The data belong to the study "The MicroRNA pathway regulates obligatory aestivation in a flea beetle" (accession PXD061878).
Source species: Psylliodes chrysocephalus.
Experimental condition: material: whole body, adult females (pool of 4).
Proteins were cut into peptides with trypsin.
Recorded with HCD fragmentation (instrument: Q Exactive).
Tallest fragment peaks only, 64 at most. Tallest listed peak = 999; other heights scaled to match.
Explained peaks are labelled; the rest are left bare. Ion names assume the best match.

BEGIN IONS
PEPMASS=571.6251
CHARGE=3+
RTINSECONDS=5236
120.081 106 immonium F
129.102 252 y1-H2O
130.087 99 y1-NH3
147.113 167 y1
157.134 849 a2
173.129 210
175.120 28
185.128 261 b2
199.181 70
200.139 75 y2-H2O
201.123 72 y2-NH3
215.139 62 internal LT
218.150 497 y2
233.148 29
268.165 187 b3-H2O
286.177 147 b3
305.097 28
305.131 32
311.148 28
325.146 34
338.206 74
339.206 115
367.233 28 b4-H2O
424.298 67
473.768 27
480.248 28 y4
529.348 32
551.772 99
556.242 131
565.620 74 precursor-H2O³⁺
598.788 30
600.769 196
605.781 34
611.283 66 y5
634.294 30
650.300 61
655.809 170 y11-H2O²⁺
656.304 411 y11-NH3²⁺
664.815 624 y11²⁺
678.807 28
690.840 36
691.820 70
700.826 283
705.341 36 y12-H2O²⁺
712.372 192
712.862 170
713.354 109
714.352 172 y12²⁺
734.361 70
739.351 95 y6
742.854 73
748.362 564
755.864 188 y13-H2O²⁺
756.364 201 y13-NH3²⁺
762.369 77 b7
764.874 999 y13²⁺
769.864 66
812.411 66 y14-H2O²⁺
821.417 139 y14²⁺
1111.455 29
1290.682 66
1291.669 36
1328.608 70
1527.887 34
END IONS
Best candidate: ALTVPELVLQMFDAK with a calcium ion in place of two protons (+37.947 Da) (unlocalised) (confidence 90%)
Protein: Tubulin beta chain (PSYICH_LOCUS1934, A0A9P0G891)
Taxon: Psylliodes chrysocephalus